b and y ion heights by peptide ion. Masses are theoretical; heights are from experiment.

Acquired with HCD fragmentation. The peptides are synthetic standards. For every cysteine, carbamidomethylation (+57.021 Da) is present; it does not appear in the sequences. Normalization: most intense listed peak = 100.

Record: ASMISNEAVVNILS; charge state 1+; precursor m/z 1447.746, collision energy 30
290.12 (21) (b3)
403.20 (30) (b4)
490.23 (14) (b5)
604.28 (15) (b6)
733.32 (100) (b7)
804.36 (85) (b8)
903.42 (92) (b9)
1002.49 (36) (b10)
1116.54 (22) (b11)
1229.62 (54) (b12)

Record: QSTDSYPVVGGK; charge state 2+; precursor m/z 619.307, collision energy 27
147.11 (4) (y1)
204.13 (7) (y2)
216.10 (16) (b2)
261.16 (46) (y3)
317.15 (3) (b3)
360.22 (25) (y4)
432.17 (3) (b4)
459.29 (4) (y5)
511.76 (2) (y10^2)
519.20 (1) (b5)
556.35 (100) (y6)
682.27 (1) (b6)
719.41 (28) (y7)
806.44 (33) (y8)
921.47 (19) (y9)
1022.52 (27) (y10)
1091.50 (2) (b11)
1109.55 (10) (y11)

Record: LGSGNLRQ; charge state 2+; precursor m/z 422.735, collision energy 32
147.08 (12) (y1)
171.11 (19) (b2)
258.14 (3) (b3)
303.18 (7) (y2)
416.26 (11) (y3)
429.21 (2) (b5)
530.30 (8) (y4)
587.33 (19) (y5)
674.36 (42) (y6)
698.39 (2) (b7)
731.38 (100) (y7)

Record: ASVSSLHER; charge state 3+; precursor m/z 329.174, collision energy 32
159.08 (11) (b2)
175.12 (59) (y1)
221.11 (22) (y3^2)
277.66 (10) (y4^2)
304.16 (24) (y2)
321.17 (11) (y5^2)
364.69 (13) (y6^2)
441.22 (54) (y3)
554.30 (20) (y4)
641.34 (32) (y5)
728.37 (100) (y6)

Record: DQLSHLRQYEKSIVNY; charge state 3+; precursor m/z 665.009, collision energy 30
182.08 (43) (y1)
244.09 (100) (b2)
296.12 (53) (y2)
357.18 (13) (b3)
395.19 (6) (y3)
425.73 (5) (b7^2)
489.76 (5) (b8^2)
571.29 (4) (b9^2)
581.27 (5) (b5)
595.31 (6) (y5)
635.81 (13) (b10^2)
650.34 (38) (y10^2)
694.35 (8) (b6)
699.86 (19) (b11^2)
706.88 (13) (y11^2)
743.38 (40) (b12^2)
775.41 (24) (y12^2)
799.92 (31) (b13^2)
818.93 (60) (y13^2)
849.45 (78) (b14^2)
850.45 (18) (b7)
875.47 (61) (y14^2)
906.47 (30) (b15^2)
1141.57 (5) (b9)
1270.62 (9) (b10)

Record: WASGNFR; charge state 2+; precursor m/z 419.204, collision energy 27
175.12 (4) (y1)
258.12 (11) (b2)
322.19 (2) (y2)
345.16 (2) (b3)
402.18 (6) (b4)
436.23 (2) (y3)
493.25 (20) (y4)
580.28 (100) (y5)
651.32 (81) (y6)

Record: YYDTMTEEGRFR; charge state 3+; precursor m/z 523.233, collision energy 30
175.12 (3) (y1)
268.16 (2) (y4^2)
327.13 (3) (b2)
332.68 (3) (y5^2)
442.16 (2) (b3)
447.73 (4) (y7^2)
513.25 (6) (y8^2)
535.31 (2) (y4)
563.77 (37) (y9^2)
621.28 (100) (y10^2)
702.81 (45) (y11^2)
793.40 (1) (y6)
894.44 (1) (y7)

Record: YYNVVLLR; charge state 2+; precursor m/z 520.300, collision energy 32
175.12 (7) (y1)
288.20 (4) (y2)
327.13 (12) (b2)
401.29 (12) (y3)
441.18 (9) (b3)
500.36 (35) (y4)
540.25 (2) (b4)
599.42 (20) (y5)
713.47 (100) (y6)
876.53 (26) (y7)

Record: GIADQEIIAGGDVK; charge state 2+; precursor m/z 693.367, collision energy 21
147.11 (12) (y1)
171.11 (51) (b2)
242.15 (35) (b3)
246.18 (20) (y2)
357.18 (24) (b4)
361.21 (5) (y3)
418.23 (14) (y4)
475.25 (76) (y5)
485.24 (21) (b5)
515.28 (11) (y10^2)
546.29 (100) (y6)
572.80 (11) (y11^2)
608.31 (53) (y12^2)
614.28 (33) (b6)
659.37 (99) (y7)
664.86 (3) (y13^2)
727.36 (41) (b7)
772.46 (68) (y8)
840.45 (31) (b8)
901.50 (54) (y9)
911.48 (23) (b9)
968.50 (5) (b10)
1025.53 (2) (b11)
1029.56 (25) (y10)
1140.55 (8) (b12)
1144.58 (39) (y11)
1215.62 (40) (y12)
1239.62 (6) (b13)

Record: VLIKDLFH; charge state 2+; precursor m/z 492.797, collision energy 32
156.08 (100) (y1)
213.16 (62) (b2)
303.15 (35) (y2)
326.24 (3) (b3)
330.18 (11) (y5^2)
386.72 (26) (y6^2)
416.23 (15) (y3)
443.26 (33) (y7^2)
531.26 (39) (y4)
569.37 (9) (b5)
659.35 (71) (y5)
682.45 (6) (b6)
772.44 (62) (y6)
829.52 (5) (b7)
885.52 (12) (y7)

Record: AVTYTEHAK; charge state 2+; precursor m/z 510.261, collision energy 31
147.11 (20) (y1)
171.11 (44) (b2)
272.16 (10) (b3)
355.21 (11) (y3)
374.68 (5) (y6^2)
425.21 (24) (y7^2)
474.74 (6) (y8^2)
484.25 (5) (y4)
585.30 (38) (y5)
748.36 (37) (y6)
849.41 (100) (y7)